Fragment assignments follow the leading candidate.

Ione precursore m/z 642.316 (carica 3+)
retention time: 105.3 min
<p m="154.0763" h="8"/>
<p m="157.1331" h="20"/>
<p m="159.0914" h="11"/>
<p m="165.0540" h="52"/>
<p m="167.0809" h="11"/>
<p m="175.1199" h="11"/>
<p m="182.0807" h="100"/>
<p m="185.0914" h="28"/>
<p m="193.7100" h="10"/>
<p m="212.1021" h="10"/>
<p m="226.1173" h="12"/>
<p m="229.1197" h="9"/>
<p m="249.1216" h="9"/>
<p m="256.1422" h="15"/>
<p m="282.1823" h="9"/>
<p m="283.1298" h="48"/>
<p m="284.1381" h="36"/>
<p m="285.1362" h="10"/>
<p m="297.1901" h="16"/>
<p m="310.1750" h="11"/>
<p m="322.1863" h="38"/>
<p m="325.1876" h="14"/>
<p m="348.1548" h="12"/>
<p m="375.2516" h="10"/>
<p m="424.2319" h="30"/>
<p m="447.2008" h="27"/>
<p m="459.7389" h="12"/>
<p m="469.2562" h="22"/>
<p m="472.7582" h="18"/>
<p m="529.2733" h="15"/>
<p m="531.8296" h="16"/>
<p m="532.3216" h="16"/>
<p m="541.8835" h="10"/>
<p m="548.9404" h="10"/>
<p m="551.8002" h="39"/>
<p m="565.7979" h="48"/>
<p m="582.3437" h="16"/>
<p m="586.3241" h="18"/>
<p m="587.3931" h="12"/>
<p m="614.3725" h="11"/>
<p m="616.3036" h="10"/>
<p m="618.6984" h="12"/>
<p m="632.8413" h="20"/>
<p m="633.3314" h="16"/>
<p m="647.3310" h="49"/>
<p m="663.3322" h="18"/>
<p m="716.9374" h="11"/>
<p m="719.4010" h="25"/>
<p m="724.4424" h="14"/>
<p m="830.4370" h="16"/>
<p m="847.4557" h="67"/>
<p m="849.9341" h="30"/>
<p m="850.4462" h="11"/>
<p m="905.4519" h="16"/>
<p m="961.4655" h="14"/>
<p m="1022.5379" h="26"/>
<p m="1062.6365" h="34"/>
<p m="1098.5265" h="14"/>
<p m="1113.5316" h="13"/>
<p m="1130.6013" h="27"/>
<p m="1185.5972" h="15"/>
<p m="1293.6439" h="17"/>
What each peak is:
182.0807 → y1 +Y
283.1298 → y2 +T
322.1863 → b3 +AIH
469.2562 → b4 +F
582.3437 → b5 +I
719.4010 → b6 +H
847.4557 → b7 +Q
424.2319 → b7^2+
472.7582 → b8^2+ +P
1130.6013 → b9 +W
565.7979 → b9^2+
1293.6439 → b10 +Y
647.3310 → b10^2+
830.4370 → b7-NH3
157.1331 → a2
226.1173 → internal QP
249.1216 → internal FT
256.1422 → internal PW-CO
284.1381 → internal PW
285.1362 → internal HF
447.2008 → internal PWY
159.0914 → imm. W
Top hit: AIHFIHQPWYFTTTY, probability 99%
Mods: none
Chemical formula: C96H125N21O22
Explained intensity: 50%
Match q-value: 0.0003
Protein match: Retinaldehyde-binding protein 1 (RLBP1, P12271)
Protein positions: 237-251
Protein's organism: Homo sapiens
Order taken from the database: A1-H3, F11-T13

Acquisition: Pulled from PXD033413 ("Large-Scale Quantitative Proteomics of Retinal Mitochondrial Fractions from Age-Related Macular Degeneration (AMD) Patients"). Sample origin: Homo sapiens. Sample conditions: material: retinal pigment epithelium, organelle-enriched fraction; clinical group: no AMD (Minnesota Grading System stage 1). The digesting enzyme was trypsin. Note that the instrument was Orbitrap Fusion Lumos.